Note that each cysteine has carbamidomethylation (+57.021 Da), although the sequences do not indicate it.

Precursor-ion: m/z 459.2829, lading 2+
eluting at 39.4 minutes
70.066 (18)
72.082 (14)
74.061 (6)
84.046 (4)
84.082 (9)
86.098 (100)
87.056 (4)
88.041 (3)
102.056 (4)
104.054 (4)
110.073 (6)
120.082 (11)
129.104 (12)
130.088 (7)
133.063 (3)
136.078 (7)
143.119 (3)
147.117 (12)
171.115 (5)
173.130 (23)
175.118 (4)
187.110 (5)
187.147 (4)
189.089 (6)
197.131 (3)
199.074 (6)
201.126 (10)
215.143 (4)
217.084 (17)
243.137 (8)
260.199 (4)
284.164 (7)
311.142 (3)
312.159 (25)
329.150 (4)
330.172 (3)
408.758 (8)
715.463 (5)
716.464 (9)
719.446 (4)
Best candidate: TPNVVFIK [uncertain]
Observed mass: 916.551 Da
Fragment annotation:
70.066 (18) imm P
72.082 (14) imm V
74.061 (6) a1+
84.046 (4) ?
84.082 (9) imm K-NH3
86.098 (100) imm L/I
87.056 (4) imm N
88.041 (3) ?
102.056 (4) ?
104.054 (4) ?
110.073 (6) ?
120.082 (11) imm F
129.104 (12) y1-H2O+
130.088 (7) y1-NH3+
133.063 (3) ?
136.078 (7) ?
143.119 (3) ?
147.117 (12) ?
171.115 (5) a2+
173.130 (23) ?
175.118 (4) ?
187.110 (5) ?
187.147 (4) ?
189.089 (6) ?
197.131 (3) ?
199.074 (6) ?
201.126 (10) ?
215.143 (4) ?
217.084 (17) ?
243.137 (8) ?
260.199 (4) y2+
284.164 (7) ?
311.142 (3) ?
312.159 (25) ?
329.150 (4) ?
330.172 (3) ?
408.758 (8) y7++
715.463 (5) ?
716.464 (9) ?
719.446 (4) y6+

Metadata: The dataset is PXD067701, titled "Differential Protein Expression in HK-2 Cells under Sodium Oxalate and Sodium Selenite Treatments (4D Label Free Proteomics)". The sample derives from Homo sapiens. Recorded for this sample: strain: HK-2; material: cells; treatment: sodium oxalate. The proteins underwent trypsin digestion. The mass spectrometer used was Q Exactive, with HCD as the fragmentation method.